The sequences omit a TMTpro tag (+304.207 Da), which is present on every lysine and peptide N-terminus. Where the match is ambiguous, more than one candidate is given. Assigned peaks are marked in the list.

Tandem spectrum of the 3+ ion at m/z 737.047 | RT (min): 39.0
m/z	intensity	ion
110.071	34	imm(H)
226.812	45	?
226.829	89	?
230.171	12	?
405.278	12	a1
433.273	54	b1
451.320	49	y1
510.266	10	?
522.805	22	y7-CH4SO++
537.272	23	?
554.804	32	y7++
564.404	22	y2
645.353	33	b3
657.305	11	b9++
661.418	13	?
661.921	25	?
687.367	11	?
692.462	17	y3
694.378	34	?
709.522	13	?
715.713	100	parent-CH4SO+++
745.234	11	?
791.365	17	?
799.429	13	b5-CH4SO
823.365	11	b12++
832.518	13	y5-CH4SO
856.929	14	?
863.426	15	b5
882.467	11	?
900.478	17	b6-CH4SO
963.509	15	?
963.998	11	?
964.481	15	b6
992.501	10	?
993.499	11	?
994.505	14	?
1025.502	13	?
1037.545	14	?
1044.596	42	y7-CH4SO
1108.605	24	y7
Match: QPDAM(+15.99)THPDGM(+15.99)QIK
Estimated confidence: 0.99
Mods: oxidation on M5 and oxidation on M11
Elemental formula: C81[13C]14H155N21[15N]4O30S2
Theoretical neutral mass: 2208.1164 Da
Intensity explained: 56%
Neutral mass: 2208.119 Da

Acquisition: Digestion was done with trypsin. Which instrument? Orbitrap Fusion Lumos.